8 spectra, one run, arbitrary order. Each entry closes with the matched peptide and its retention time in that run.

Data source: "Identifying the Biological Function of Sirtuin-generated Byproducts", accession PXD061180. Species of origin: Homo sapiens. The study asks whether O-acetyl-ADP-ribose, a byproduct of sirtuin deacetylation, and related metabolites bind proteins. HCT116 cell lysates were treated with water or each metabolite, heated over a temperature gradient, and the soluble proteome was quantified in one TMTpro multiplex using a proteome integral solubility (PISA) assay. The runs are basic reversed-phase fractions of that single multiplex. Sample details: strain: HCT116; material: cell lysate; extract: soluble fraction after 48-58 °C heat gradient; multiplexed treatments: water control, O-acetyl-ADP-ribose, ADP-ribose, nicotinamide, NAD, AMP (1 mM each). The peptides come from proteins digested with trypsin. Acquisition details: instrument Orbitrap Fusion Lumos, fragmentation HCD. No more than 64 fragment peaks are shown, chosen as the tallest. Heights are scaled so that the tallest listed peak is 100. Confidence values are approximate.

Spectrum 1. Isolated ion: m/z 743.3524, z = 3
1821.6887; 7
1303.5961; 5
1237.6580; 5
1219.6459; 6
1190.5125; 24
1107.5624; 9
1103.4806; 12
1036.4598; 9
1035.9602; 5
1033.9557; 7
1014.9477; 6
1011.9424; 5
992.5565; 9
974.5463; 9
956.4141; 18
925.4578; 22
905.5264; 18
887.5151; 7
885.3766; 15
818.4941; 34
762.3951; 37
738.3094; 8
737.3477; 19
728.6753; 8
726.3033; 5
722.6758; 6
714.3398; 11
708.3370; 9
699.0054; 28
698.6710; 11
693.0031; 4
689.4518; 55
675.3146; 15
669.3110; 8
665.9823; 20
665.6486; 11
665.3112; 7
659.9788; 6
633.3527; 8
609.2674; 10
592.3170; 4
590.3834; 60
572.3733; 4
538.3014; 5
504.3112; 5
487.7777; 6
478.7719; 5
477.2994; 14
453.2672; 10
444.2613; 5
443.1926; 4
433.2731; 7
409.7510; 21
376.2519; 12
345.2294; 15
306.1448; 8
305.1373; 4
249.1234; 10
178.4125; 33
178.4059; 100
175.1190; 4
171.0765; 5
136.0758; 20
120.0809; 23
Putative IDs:
  (tmtpro)-QAEEYLSFAFEHC(cam)HR (99%)
Peak annotations: 120.0809 -> immonium F, 136.0758 -> immonium Y, 175.1190 -> y1+, 305.1373 -> y4++, 306.1448 -> internal SFA, 433.2731 -> b1+, 443.1926 -> y6++, 504.3112 -> b2+, 609.2674 -> y4+, 633.3527 -> b3+, 737.3477 -> parent-H2O+++, 738.3094 -> y5+, 762.3951 -> b4+, 885.3766 -> y6+, 925.4578 -> b5+, 956.4141 -> y7+, 1103.4806 -> y8+, 1107.5624 -> b7-H2O+, 1190.5125 -> y9+, 1303.5961 -> y10+
Eluted at 45.4 min

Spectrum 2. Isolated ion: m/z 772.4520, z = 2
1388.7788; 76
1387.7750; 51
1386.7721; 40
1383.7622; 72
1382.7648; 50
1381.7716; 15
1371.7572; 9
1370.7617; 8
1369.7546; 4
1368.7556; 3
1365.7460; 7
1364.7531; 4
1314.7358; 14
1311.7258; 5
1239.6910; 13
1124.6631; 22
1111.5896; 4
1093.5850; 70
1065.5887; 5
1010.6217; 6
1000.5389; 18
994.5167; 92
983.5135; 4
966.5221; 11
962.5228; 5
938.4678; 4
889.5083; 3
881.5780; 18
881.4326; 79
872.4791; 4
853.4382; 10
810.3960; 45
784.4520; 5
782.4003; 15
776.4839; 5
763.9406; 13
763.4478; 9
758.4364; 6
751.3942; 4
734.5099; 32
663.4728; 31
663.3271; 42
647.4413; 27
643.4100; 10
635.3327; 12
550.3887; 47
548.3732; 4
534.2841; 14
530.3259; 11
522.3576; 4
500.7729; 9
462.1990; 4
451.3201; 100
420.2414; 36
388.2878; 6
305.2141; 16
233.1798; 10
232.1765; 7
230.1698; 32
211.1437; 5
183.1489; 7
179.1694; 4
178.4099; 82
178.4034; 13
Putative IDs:
  (tmtpro)-DNEFALVK(tmtpro) (99%)
Peak annotations: 305.2141 -> intact tag, 420.2414 -> b1+, 451.3201 -> y1+, 462.1990 -> internal NEFA, 534.2841 -> b2+, 550.3887 -> y2+, 635.3327 -> a3+, 663.3271 -> b3+, 663.4728 -> y3+, 734.5099 -> y4+, 763.4478 -> parent-H2O++, 763.9406 -> parent-NH3++, 782.4003 -> a4+, 810.3960 -> b4+, 853.4382 -> a5+, 881.4326 -> b5+, 881.5780 -> y5+, 966.5221 -> a6+, 994.5167 -> b6+, 1010.6217 -> y6+, 1065.5887 -> a7+, 1093.5850 -> b7+, 1124.6631 -> y7+
Eluted at 45.0 min

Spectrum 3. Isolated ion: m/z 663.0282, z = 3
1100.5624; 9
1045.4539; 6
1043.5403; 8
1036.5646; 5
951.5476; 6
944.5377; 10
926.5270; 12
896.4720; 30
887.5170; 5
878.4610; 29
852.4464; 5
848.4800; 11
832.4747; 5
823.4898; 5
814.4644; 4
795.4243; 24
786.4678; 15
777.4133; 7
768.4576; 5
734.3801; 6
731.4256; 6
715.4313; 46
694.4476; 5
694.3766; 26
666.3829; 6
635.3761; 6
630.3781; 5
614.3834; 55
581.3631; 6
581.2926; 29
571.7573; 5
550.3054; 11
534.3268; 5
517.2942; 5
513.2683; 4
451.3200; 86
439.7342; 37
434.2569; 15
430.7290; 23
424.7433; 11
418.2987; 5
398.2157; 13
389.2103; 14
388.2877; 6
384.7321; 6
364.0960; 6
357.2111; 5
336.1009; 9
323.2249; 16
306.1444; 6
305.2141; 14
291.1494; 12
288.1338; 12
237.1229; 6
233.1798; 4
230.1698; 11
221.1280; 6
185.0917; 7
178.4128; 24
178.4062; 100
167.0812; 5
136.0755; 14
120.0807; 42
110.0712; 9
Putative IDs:
  (tmtpro)-EM(ox)LTTFGTATYK(tmtpro) (99%)
Peak annotations: 120.0807 -> immonium F, 136.0755 -> immonium Y, 288.1338 -> internal TFG-H2O, 305.2141 -> intact tag, 306.1444 -> internal TFG, 384.7321 -> y4-H2O++, 434.2569 -> b1+, 451.3200 -> y1+, 517.2942 -> b2-CH4SO+, 581.2926 -> b2+, 614.3834 -> y2+, 630.3781 -> b3-CH4SO+, 666.3829 -> a3+, 694.3766 -> b3+, 715.4313 -> y3+, 731.4256 -> b4-CH4SO+, 768.4576 -> y4-H2O+, 777.4133 -> y11++, 786.4678 -> y4+, 795.4243 -> b4+, 832.4747 -> b5-CH4SO+, 878.4610 -> b5-H2O+, 887.5170 -> y5+, 896.4720 -> b5+, 926.5270 -> y6-H2O+, 944.5377 -> y6+, 1036.5646 -> b7-CH4SO+, 1043.5403 -> b6+, 1100.5624 -> b7+
Eluted at 42.3 min

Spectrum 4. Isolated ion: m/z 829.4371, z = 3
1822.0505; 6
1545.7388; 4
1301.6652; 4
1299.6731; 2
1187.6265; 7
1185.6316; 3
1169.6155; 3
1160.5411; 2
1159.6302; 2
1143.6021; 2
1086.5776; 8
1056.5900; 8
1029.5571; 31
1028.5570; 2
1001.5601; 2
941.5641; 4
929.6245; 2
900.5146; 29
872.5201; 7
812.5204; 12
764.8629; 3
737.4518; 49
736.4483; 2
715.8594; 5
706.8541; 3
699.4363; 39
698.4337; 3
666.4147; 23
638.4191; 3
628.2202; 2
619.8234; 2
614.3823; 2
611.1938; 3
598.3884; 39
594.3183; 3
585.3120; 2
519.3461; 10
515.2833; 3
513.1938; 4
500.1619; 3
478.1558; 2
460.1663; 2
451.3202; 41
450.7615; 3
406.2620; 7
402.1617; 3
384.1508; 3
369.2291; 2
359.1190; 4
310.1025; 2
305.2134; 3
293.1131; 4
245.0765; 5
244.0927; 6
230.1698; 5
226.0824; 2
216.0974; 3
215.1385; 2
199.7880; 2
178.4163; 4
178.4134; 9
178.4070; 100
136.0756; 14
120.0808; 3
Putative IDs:
  (tmtpro)-TLFAYEGTNEDELTFK(tmtpro) (99%)
Peak annotations: 120.0808 -> immonium F, 136.0756 -> immonium Y, 215.1385 -> internal LT, 216.0974 -> internal TN, 226.0824 -> internal NE-H2O, 244.0927 -> internal NE, 245.0765 -> internal ED, 293.1131 -> internal YE, 305.2134 -> intact tag, 359.1190 -> internal NED, 402.1617 -> internal EGTN, 406.2620 -> b1+, 451.3202 -> y1+, 460.1663 -> internal TNED, 519.3461 -> b2+, 598.3884 -> y2+, 638.4191 -> a3+, 666.4147 -> b3+, 699.4363 -> y3+, 737.4518 -> b4+, 812.5204 -> y4+, 872.5201 -> a5+, 900.5146 -> b5+, 941.5641 -> y5+, 1001.5601 -> a6+, 1029.5571 -> b6+, 1056.5900 -> y6+, 1086.5776 -> b7+, 1159.6302 -> a8+, 1169.6155 -> b8-H2O+, 1185.6316 -> y7+, 1187.6265 -> b8+, 1299.6731 -> y8+, 1301.6652 -> b9+, 1545.7388 -> b11+
Eluted at 80.3 min

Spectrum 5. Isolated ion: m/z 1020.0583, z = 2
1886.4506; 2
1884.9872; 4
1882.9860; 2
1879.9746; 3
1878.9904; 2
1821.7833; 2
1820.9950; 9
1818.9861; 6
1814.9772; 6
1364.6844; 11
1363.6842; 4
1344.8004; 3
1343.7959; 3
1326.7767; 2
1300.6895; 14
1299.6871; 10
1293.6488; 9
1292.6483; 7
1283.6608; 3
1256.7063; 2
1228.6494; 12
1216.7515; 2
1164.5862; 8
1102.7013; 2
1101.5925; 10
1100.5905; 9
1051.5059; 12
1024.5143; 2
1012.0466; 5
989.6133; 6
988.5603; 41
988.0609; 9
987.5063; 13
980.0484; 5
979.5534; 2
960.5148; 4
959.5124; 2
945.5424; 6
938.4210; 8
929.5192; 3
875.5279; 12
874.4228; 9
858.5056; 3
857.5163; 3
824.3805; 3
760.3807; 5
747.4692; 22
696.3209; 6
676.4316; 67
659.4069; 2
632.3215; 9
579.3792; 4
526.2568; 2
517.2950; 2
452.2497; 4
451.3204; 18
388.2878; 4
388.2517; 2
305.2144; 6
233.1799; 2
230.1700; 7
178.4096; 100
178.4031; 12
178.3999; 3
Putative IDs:
  (tmtpro)-M(ox)EDQNIIQAPQK(tmtpro) (99%)
Peak annotations: 305.2144 -> intact tag, 451.3204 -> y1+, 452.2497 -> b1+, 517.2950 -> b2-CH4SO+, 579.3792 -> y2+, 632.3215 -> b3-CH4SO+, 659.4069 -> y3-NH3+, 676.4316 -> y3+, 696.3209 -> b3+, 747.4692 -> y4+, 760.3807 -> b4-CH4SO+, 824.3805 -> b4+, 858.5056 -> y5-NH3+, 874.4228 -> b5-CH4SO+, 875.5279 -> y5+, 938.4210 -> b5+, 987.5063 -> b6-CH4SO+, 988.0609 -> parent-CH4SO++, 1051.5059 -> b6+, 1100.5905 -> b7-CH4SO+, 1101.5925 -> b7-CH4SO+ isotope, 1164.5862 -> b7+, 1228.6494 -> b8-CH4SO+, 1292.6483 -> b8+, 1293.6488 -> b8+ isotope, 1299.6871 -> b9-CH4SO+, 1300.6895 -> b9-CH4SO+ isotope, 1326.7767 -> y9-NH3+, 1343.7959 -> y9+, 1344.8004 -> y9+ isotope, 1363.6842 -> b9+
Eluted at 26.3 min

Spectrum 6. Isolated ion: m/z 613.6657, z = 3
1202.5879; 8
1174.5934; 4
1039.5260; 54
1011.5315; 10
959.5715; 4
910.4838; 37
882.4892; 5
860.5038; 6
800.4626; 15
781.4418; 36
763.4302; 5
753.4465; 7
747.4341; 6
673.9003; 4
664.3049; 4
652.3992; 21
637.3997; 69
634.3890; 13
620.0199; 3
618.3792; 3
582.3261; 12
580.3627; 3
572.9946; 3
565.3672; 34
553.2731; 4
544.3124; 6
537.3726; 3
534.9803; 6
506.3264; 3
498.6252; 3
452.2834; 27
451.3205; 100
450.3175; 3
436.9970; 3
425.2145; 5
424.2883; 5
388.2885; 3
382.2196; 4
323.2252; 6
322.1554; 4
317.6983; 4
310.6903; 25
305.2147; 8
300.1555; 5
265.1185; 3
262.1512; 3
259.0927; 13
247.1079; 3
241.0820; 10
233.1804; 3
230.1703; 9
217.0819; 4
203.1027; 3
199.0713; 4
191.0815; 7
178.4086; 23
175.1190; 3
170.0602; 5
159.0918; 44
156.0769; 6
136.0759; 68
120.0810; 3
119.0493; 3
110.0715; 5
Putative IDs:
  (tmtpro)-FLSEEEYWK(tmtpro) (99%)
Peak annotations: 120.0810 -> immonium F, 136.0759 -> immonium Y, 159.0918 -> immonium W, 199.0713 -> internal SE-H2O, 217.0819 -> internal SE, 241.0820 -> internal EE-H2O, 259.0927 -> internal EE, 305.2147 -> intact tag, 310.6903 -> y2-NH3++, 424.2883 -> a1+, 451.3205 -> y1+, 452.2834 -> b1+, 537.3726 -> a2+, 565.3672 -> b2+, 634.3890 -> b3-H2O+, 637.3997 -> y2+, 652.3992 -> b3+, 753.4465 -> a4+, 763.4302 -> b4-H2O+, 781.4418 -> b4+, 800.4626 -> y3+, 882.4892 -> a5+, 910.4838 -> b5+, 1011.5315 -> a6+, 1039.5260 -> b6+, 1174.5934 -> a7+, 1202.5879 -> b7+
Eluted at 64.4 min

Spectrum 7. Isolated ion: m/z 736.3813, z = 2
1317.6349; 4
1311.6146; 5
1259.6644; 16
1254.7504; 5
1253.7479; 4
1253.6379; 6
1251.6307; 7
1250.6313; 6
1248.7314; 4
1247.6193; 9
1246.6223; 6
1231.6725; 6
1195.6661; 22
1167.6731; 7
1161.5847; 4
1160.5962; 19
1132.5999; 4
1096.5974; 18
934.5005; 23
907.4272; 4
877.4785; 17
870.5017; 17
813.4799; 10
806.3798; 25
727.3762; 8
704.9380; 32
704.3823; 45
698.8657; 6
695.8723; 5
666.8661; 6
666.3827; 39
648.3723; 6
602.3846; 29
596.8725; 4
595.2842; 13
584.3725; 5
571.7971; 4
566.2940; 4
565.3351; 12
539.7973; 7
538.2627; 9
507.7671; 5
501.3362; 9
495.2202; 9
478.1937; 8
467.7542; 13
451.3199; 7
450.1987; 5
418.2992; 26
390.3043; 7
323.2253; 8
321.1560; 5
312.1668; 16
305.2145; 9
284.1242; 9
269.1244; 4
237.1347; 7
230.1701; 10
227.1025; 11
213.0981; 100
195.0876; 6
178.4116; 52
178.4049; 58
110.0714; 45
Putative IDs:
  (tmtpro)-LM(ox)TPNGPEVHG (99%)
Peak annotations: 110.0714 -> immonium H, 195.0876 -> y2-H2O+, 213.0981 -> y2+, 227.1025 -> internal PE, 237.1347 -> internal VH, 269.1244 -> internal PNG, 284.1242 -> internal GPE, 305.2145 -> intact tag, 312.1668 -> y3+, 390.3043 -> a1+, 418.2992 -> b1+, 495.2202 -> internal PNGPE, 501.3362 -> b2-CH4SO+, 538.2627 -> y5+, 565.3351 -> b2+, 595.2842 -> y6+, 602.3846 -> b3-CH4SO+, 648.3723 -> b3-H2O+, 666.3827 -> b3+, 698.8657 -> b10++, 704.3823 -> parent-CH4SO++, 727.3762 -> parent-H2O++, 806.3798 -> y8+, 813.4799 -> b5-CH4SO+, 870.5017 -> b6-CH4SO+, 877.4785 -> b5+, 907.4272 -> y9+, 934.5005 -> b6+, 1096.5974 -> b8-CH4SO+, 1132.5999 -> a8+, 1160.5962 -> b8+, 1195.6661 -> b9-CH4SO+, 1231.6725 -> a9+, 1259.6644 -> b9+
Eluted at 18.1 min

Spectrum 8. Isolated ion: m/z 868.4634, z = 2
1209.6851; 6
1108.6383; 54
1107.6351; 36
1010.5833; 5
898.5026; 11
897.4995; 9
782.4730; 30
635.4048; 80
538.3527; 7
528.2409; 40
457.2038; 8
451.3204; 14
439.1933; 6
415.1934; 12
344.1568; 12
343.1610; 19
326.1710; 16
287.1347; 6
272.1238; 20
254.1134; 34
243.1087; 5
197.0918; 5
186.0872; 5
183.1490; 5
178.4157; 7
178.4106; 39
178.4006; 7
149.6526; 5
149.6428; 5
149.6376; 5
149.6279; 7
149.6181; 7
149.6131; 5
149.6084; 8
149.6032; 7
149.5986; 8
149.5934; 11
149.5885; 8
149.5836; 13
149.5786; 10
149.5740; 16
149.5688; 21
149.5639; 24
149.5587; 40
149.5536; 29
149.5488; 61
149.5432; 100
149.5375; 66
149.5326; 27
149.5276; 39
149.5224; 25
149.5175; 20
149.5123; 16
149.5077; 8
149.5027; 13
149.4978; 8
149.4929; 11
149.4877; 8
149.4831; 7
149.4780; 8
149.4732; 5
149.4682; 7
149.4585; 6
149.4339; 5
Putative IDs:
  (ac)-ATGANATPLDFPSK(tmtpro) (99%)
Peak annotations: 197.0918 -> b2-H2O+, 243.1087 -> internal GAN, 254.1134 -> b3-H2O+, 272.1238 -> b3+, 287.1347 -> internal NAT, 326.1710 -> internal PLD, 343.1610 -> b4+, 344.1568 -> internal TGAN, 439.1933 -> b5-H2O+, 451.3204 -> y1+, 457.2038 -> b5+, 528.2409 -> b6+, 538.3527 -> y2+, 635.4048 -> y3+, 782.4730 -> y4+, 897.4995 -> y5+, 1010.5833 -> y6+, 1107.6351 -> y7+
Eluted at 53.3 min